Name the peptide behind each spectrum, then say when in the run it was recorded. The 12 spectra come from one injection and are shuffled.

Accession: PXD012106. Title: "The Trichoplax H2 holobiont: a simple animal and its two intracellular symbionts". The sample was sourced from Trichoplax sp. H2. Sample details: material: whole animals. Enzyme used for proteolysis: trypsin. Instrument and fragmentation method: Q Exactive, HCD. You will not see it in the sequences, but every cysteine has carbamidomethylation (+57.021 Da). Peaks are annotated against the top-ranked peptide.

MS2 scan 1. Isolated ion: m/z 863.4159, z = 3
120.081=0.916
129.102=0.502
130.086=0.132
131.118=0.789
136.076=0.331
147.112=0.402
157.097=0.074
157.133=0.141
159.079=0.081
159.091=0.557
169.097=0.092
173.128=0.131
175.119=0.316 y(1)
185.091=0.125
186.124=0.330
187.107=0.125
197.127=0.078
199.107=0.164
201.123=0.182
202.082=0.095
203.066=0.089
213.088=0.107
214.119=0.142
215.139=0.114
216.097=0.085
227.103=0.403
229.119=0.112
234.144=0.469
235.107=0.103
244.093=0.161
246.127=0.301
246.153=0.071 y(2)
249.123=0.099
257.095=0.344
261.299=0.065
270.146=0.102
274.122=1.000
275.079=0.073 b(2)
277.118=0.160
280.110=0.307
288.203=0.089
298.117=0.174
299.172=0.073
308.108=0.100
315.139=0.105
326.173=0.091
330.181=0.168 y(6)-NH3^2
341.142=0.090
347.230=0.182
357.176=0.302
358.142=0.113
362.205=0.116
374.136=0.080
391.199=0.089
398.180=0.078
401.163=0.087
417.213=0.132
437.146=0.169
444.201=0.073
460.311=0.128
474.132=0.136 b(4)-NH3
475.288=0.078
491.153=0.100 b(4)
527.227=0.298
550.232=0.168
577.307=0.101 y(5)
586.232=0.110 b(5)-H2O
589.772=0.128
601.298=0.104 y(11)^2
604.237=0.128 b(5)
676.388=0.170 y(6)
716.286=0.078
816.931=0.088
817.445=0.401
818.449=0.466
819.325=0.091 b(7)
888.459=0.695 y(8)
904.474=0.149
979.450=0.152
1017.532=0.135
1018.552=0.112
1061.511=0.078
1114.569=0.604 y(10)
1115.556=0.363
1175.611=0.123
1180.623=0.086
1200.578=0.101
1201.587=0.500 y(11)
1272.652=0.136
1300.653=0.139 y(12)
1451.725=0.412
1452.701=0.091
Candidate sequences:
1. CNSELSQLDQLVSPEPDVMSIAR (very high, 99%)
Apparently also in the isolation window: LCFELEDPEMLISK/2 at m/z 862.41, with 147.112 y(1) | 234.144 y(2) | 274.122 b(2) | 347.230 y(3) | 460.311 y(4) | 550.232 b(4) | 817.445 y(7) | 1061.511 y(9)
RT (min): 385.9

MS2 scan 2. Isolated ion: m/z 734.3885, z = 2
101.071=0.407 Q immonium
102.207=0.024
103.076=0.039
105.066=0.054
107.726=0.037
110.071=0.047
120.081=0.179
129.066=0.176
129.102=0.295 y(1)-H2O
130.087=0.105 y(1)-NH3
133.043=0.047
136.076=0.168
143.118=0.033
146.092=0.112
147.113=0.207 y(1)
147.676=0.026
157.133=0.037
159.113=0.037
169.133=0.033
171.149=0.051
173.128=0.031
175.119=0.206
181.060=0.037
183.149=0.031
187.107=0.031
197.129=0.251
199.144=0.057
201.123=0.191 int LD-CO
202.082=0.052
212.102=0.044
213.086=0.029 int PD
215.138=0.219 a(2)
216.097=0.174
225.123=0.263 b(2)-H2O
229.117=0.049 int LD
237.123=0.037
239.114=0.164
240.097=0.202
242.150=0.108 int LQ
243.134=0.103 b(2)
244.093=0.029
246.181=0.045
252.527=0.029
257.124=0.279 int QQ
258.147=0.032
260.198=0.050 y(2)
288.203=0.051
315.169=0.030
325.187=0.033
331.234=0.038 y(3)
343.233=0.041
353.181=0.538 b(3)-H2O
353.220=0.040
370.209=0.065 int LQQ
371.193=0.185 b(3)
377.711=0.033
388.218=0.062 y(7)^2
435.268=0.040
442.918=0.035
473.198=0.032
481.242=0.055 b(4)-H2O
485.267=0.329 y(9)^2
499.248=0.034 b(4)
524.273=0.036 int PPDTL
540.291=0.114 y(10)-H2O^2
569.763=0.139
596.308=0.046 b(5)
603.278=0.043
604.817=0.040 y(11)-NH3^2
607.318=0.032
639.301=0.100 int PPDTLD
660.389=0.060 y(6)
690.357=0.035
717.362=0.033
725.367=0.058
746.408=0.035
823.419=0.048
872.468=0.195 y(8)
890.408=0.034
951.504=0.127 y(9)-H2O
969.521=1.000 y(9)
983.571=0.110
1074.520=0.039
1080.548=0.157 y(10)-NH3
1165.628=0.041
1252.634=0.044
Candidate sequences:
1. ELQQPPDTLDALK (very high, 99%)
RT (min): 185.9

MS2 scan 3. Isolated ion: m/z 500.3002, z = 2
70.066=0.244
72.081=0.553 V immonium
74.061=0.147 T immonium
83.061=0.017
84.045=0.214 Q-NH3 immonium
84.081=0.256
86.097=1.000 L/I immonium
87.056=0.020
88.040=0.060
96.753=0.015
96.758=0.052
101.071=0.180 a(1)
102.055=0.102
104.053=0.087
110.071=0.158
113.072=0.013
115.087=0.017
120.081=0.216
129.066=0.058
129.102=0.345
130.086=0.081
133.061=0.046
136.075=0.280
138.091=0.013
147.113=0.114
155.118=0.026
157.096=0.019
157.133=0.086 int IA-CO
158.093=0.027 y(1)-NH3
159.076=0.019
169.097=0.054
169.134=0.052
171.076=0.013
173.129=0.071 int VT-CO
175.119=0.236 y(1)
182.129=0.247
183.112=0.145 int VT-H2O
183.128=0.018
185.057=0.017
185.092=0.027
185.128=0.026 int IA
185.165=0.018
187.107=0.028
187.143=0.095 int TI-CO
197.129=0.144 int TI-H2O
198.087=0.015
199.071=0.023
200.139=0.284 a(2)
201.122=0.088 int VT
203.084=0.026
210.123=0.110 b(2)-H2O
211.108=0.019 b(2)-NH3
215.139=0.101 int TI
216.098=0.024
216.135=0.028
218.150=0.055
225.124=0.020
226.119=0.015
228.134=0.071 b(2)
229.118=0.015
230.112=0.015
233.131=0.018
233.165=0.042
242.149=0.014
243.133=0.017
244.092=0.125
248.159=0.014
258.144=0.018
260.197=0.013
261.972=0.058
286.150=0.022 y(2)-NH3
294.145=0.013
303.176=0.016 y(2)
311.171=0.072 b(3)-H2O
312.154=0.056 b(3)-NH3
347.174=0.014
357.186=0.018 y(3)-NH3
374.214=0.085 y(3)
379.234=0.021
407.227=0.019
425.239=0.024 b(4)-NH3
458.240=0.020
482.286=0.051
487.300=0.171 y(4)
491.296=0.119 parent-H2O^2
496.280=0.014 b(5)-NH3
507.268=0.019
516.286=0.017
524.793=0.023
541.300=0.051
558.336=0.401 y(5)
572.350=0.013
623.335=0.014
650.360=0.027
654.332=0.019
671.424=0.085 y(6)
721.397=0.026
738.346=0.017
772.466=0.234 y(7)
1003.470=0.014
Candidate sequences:
1. QVTIALAQR (very high, 99%)
RT (min): 112.9

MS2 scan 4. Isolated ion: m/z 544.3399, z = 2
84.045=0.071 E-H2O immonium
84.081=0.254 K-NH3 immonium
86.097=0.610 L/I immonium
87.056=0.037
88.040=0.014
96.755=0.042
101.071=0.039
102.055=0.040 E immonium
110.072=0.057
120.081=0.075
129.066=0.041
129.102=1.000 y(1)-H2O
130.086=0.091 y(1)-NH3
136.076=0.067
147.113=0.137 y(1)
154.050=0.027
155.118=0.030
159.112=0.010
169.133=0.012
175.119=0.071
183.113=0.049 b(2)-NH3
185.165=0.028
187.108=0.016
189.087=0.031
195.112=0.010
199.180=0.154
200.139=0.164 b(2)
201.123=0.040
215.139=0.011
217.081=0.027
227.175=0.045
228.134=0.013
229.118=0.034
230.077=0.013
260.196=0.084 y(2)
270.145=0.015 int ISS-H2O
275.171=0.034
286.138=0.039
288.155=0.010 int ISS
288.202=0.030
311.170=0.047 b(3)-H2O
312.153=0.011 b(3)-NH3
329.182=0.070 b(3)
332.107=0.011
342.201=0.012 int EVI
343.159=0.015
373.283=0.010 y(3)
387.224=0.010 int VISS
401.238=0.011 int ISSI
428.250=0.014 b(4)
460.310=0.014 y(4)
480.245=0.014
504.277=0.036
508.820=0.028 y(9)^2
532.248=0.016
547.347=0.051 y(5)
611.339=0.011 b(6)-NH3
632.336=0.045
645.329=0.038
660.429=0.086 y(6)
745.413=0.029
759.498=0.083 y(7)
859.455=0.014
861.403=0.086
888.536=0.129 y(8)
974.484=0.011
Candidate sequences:
1. AKEVISSILK (very high, 99%)
RT (min): 105.6

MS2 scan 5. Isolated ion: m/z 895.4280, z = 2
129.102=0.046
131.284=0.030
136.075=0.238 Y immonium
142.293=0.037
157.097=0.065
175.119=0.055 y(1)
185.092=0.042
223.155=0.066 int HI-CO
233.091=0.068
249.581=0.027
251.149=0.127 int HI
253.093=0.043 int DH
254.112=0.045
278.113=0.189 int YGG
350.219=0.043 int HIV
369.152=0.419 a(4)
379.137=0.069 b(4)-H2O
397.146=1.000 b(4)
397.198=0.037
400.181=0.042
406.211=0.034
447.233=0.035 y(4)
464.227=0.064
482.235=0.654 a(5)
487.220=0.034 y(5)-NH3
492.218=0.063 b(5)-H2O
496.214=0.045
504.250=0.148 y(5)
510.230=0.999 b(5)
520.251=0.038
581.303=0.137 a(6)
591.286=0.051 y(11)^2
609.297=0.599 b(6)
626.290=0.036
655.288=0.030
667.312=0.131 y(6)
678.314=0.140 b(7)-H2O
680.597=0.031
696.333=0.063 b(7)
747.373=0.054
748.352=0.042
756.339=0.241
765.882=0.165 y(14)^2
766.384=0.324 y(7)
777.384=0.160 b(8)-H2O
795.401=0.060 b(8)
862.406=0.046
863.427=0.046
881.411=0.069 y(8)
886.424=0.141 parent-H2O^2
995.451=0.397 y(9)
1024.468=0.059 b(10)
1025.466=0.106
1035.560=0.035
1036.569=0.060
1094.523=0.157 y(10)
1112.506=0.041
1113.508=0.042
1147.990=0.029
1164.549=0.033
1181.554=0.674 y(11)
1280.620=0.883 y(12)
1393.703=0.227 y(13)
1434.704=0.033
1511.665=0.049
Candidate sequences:
1. SGDHIVSVNDVYGGTNR (very high, 99%)
RT (min): 121.8

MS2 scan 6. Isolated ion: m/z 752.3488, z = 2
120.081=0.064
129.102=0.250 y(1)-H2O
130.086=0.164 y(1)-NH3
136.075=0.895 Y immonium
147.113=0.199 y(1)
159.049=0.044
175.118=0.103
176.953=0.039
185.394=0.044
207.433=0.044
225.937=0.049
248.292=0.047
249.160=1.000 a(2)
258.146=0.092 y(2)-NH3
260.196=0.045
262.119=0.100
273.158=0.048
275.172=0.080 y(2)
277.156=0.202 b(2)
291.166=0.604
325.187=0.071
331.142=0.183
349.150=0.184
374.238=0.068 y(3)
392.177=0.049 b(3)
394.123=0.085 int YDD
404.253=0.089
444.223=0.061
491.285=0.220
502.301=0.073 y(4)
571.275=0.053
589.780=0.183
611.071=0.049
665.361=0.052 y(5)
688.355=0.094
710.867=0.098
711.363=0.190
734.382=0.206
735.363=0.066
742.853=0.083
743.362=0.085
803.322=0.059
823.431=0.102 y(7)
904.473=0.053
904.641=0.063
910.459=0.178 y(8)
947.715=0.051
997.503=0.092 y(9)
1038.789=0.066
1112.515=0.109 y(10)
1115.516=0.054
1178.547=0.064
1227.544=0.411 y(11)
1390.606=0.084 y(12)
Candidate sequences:
1. IYDDSSGTYQVQK (very high, 99%)
RT (min): 87.6

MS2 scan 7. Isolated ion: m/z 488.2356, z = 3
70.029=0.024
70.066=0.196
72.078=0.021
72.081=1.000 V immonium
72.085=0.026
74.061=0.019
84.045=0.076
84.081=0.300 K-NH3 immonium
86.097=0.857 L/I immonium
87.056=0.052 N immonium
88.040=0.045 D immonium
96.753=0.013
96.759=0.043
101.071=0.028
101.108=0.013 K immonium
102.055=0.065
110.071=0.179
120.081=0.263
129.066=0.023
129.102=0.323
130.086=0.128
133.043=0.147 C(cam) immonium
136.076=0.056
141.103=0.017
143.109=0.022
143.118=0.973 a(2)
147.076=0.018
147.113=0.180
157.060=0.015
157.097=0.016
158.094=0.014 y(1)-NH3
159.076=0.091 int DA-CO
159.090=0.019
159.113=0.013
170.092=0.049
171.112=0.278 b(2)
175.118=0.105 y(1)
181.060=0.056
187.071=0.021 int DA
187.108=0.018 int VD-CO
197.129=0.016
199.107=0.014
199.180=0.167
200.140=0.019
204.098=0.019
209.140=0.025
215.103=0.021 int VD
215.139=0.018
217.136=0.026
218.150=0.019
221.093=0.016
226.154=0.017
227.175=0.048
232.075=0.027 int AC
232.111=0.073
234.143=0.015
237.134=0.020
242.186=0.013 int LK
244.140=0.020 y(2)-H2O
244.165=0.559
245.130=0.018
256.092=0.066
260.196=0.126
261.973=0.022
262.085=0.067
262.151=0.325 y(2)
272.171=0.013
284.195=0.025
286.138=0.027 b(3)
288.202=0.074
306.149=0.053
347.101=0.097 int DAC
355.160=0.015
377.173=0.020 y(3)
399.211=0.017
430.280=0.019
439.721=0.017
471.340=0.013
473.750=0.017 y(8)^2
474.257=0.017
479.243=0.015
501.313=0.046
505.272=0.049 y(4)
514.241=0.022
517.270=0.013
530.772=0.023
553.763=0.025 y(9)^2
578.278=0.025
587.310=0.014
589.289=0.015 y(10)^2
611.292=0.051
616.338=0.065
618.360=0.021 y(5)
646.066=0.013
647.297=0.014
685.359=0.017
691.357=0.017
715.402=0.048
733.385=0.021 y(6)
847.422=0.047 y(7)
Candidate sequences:
1. AVDACVNDLKDSR (very high, 99%)
RT (min): 74.5

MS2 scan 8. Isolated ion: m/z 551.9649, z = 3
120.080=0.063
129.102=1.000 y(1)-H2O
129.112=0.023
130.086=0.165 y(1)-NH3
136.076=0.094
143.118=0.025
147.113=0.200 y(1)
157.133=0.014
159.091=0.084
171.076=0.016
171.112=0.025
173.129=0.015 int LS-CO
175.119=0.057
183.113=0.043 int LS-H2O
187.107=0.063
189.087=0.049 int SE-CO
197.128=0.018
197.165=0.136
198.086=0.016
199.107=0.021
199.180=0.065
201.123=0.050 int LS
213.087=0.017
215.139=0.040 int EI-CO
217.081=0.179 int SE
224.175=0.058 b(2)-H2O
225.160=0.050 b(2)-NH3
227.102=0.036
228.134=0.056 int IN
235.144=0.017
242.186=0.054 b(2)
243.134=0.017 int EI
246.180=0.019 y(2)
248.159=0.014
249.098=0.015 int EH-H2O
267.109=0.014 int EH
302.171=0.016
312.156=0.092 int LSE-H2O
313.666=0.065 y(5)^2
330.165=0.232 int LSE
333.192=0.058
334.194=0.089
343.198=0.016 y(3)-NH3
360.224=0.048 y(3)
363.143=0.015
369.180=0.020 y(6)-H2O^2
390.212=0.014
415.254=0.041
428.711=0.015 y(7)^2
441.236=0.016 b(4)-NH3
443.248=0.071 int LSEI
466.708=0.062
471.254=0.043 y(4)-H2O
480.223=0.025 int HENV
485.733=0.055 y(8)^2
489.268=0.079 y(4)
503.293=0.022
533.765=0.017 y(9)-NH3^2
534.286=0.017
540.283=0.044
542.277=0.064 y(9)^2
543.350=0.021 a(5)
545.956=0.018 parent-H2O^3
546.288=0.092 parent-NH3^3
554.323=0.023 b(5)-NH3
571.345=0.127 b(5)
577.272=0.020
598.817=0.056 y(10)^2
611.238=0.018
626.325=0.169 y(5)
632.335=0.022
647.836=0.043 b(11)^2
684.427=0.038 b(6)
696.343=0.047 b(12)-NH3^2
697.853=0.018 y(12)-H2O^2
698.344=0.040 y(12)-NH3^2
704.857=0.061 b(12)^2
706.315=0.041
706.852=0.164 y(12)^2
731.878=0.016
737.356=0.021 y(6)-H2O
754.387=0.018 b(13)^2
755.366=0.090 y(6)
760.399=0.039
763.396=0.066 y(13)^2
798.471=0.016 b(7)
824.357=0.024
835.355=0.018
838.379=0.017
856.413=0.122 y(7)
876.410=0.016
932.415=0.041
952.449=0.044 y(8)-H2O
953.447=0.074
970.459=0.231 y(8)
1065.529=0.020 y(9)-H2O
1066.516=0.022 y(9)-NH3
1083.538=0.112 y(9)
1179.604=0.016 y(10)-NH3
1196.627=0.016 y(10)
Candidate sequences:
1. KLSEIINTEHENVK (very high, 99%)
RT (min): 76.2

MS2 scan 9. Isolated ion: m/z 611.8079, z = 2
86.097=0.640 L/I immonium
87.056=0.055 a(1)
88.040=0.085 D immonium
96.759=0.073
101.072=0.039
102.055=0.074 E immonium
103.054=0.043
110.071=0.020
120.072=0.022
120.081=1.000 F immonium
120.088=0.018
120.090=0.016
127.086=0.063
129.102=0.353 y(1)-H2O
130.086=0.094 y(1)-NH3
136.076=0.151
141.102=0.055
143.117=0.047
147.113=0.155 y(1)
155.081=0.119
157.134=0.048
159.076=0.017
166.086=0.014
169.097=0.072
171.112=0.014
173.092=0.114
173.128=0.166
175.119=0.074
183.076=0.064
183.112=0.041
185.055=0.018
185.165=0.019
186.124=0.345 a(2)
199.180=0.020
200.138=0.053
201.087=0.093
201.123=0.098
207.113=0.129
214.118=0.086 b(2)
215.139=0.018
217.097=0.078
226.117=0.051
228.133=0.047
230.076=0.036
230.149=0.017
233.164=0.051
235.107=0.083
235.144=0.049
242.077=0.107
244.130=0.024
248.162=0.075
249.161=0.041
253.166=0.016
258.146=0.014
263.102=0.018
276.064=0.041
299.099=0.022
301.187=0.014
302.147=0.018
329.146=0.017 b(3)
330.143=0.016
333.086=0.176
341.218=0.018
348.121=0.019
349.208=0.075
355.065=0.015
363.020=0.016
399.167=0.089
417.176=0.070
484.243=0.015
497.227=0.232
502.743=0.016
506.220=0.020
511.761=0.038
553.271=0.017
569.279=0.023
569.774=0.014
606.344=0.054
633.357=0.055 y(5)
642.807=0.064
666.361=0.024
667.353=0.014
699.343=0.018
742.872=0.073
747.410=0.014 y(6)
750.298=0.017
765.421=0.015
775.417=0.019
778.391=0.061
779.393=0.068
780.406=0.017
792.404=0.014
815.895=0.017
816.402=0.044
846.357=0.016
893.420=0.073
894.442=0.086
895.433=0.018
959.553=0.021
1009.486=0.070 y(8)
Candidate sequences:
1. NVDFNPEFIK (high, 95%)
Apparently also in the isolation window: EAFSLFDKDGDGSITTK/3 at m/z 610.96, with 201.087 b(2) | 248.162 y(2) | 349.208 y(3) | 606.344 y(6) | 778.391 y(8) | 893.420 y(9)
RT (min): 203.8

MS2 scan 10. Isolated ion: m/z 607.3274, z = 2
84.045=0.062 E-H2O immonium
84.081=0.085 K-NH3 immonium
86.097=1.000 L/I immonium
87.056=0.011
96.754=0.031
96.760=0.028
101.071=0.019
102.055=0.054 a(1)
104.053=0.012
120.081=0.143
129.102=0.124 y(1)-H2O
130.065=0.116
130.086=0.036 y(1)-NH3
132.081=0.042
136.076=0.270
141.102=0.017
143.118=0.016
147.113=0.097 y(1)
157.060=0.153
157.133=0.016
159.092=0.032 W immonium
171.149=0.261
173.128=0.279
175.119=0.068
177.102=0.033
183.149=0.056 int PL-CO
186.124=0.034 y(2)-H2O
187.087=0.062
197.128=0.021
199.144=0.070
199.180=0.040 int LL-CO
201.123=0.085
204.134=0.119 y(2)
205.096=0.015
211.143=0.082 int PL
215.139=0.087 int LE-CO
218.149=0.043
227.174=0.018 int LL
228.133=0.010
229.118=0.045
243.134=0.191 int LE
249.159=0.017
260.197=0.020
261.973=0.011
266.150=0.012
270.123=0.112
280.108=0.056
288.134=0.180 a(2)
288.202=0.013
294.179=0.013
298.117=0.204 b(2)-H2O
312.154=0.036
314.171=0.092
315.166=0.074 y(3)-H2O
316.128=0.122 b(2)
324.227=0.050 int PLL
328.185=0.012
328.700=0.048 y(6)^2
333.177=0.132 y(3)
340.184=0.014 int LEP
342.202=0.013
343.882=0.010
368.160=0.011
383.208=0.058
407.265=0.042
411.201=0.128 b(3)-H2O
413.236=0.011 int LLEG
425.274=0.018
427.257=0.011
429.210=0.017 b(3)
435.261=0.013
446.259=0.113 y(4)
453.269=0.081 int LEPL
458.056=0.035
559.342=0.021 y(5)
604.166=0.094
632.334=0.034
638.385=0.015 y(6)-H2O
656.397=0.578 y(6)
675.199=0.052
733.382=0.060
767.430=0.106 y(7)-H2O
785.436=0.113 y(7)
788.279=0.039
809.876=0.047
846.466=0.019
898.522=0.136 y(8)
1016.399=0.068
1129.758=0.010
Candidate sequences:
1. EWLEPLLEGK (very high, 99%)
RT (min): 255.3

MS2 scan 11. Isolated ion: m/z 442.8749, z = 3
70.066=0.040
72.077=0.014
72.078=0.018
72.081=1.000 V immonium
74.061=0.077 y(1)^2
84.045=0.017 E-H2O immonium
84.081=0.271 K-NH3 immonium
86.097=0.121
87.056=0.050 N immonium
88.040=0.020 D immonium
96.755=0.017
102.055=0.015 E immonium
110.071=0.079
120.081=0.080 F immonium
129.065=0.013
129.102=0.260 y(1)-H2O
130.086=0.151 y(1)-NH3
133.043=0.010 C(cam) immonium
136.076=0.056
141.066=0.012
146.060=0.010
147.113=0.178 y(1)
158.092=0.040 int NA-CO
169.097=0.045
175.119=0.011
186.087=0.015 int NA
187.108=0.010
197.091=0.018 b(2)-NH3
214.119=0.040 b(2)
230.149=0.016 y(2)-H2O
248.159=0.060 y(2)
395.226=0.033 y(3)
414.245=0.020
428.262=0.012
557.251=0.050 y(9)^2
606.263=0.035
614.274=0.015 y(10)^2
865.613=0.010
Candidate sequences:
1. VNASCREDFTK (very high, 99%)
RT (min): 46.9

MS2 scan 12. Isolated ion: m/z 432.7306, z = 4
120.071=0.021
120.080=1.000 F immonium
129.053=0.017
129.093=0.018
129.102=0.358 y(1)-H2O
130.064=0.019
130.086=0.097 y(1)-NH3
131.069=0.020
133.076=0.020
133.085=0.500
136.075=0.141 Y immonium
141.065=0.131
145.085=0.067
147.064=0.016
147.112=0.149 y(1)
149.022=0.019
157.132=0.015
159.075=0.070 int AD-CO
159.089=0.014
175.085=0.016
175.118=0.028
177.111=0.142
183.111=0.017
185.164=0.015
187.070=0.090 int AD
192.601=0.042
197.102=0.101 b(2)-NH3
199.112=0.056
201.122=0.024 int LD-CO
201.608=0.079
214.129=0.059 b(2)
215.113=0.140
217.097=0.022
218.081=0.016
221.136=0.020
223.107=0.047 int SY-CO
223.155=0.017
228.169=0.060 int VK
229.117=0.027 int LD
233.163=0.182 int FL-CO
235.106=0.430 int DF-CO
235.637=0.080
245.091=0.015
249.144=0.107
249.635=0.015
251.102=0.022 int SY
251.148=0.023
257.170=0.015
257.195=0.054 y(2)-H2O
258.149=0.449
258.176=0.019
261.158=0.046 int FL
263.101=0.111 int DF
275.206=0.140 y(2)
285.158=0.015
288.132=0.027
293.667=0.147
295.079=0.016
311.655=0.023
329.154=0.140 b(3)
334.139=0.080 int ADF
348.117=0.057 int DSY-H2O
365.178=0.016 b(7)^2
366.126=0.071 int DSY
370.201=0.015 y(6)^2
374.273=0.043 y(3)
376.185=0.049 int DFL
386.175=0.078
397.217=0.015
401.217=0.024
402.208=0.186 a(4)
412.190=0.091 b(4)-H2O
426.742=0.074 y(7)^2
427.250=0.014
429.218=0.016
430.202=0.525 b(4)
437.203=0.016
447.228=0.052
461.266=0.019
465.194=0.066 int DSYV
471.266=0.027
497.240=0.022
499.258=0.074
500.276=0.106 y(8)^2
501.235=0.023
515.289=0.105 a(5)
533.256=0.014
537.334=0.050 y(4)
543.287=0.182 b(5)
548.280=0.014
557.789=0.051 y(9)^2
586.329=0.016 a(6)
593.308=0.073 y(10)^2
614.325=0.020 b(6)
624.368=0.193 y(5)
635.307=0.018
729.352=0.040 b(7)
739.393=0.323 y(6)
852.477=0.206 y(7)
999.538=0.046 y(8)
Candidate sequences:
1. GRDTIADFLDSYVKK (very high, 99%)
RT (min): 407.6